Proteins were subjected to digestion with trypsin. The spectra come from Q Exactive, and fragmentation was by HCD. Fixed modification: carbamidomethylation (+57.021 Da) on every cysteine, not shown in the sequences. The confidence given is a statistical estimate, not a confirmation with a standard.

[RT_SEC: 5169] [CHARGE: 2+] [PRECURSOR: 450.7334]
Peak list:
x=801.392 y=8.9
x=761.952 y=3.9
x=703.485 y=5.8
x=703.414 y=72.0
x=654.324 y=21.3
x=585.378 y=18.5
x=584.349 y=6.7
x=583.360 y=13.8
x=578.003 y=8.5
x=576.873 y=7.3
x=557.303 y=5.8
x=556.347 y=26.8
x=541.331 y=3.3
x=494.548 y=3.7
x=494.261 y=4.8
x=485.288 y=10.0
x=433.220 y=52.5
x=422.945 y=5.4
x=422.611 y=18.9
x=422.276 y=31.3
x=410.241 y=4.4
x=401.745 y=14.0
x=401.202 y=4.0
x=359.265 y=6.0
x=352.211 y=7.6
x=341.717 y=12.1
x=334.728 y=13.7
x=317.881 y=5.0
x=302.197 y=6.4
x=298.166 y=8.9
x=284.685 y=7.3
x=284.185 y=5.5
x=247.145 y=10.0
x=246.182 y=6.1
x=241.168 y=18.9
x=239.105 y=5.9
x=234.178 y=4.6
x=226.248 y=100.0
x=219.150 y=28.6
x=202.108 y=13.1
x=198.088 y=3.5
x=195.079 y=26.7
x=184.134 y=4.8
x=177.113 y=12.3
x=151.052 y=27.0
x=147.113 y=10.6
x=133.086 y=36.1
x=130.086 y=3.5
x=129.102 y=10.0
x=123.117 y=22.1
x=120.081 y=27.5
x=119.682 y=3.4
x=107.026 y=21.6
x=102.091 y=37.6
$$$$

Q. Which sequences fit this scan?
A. VFS(ph)QLVK
Confidence: 99%

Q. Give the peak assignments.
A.
- imm F, 120.081
- y(1)-H2O, 129.102
- y(1)-NH3, 130.086
- y(1), 147.113
- a(2), 219.150
- y(2), 246.182
- b(2), 247.145
- y(6)-H3PO4++, 352.211
- y(3), 359.265
- y(6)++, 401.202
- parent-H3PO4++, 401.745
- y(5)-H3PO4, 556.347
- y(5), 654.324
- y(6)-H3PO4, 703.414
- y(6), 801.392

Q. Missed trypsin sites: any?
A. Zero.

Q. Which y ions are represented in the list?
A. y1, y2, y3, y5 and y6.